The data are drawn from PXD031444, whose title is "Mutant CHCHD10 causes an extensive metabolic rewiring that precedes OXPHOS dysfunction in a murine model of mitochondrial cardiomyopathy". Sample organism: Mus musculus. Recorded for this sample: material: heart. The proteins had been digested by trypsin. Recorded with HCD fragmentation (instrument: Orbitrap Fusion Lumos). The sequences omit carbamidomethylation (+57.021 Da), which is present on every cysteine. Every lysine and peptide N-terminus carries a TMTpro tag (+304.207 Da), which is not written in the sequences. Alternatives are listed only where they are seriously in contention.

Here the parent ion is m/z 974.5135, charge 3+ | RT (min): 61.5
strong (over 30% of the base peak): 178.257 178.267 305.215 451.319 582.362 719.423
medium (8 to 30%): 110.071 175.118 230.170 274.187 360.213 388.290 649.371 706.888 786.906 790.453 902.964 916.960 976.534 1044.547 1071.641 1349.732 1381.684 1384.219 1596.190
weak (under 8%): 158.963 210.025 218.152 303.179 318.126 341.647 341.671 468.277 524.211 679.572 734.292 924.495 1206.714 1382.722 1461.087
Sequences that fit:
1. YGNKPEDCPYLWAHMK (near certain)
Modified residues: only the fixed ones | Bonds covered: 11 of 15 | From protein: Glycogen debranching enzyme (Agl, F8VPN4) | Residues: 495-510 | Organism: Mus musculus | Residues the ladder does not order: G2-K4, P5-E6, P9-Y10
Assignments: y1 = 451.319; y2 = 582.362; y3 = 719.423; y3^2 = 360.213; y4 = 790.453; y5 = 976.534; y8 = 1349.732; b1 = 468.277; b4 = 1071.641; b6^2 = 649.371; b7^2 = 706.888; b8^2 = 786.906; b10^2 = 916.960; imm. H = 110.071; whole tag = 305.215